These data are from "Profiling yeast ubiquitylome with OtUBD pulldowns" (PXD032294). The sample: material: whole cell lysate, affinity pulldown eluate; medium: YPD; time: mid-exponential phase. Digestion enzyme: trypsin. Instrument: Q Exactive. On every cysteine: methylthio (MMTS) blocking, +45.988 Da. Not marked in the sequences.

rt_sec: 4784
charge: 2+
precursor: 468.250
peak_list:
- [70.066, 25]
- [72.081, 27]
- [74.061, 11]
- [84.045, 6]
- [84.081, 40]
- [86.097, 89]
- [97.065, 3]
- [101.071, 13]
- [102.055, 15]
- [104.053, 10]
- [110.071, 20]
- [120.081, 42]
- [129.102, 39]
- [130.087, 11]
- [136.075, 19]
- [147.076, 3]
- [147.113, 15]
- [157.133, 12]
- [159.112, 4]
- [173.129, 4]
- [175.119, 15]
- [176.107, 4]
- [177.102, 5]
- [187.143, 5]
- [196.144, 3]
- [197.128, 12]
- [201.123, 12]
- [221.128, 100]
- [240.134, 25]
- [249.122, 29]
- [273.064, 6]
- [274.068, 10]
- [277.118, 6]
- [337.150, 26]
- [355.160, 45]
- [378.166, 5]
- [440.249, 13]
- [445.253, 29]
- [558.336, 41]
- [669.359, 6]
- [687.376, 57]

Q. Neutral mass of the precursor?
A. The m/z less the proton mass (1.00728), all multiplied by 2, is 934.485 Da.

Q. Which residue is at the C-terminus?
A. Arginine, written R.

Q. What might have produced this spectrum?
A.
- TFEIGNVR (firm, 99%)

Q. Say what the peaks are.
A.
221.13 → a2
86.10 → imm(L/I)
687.38 → y6
120.08 → imm(F)
558.34 → y5
249.12 → b2
445.25 → y4
72.08 → imm(V)
175.12 → y1
102.06 → imm(E)
74.06 → a1
277.12 → int. FE
669.36 → y6-H2O
84.05 → imm(E-H2O)
378.17 → b3

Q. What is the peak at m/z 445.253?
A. The ion at m/z 445.253 is y4, corresponding to the last 4 residues (GNVR), charge 1+.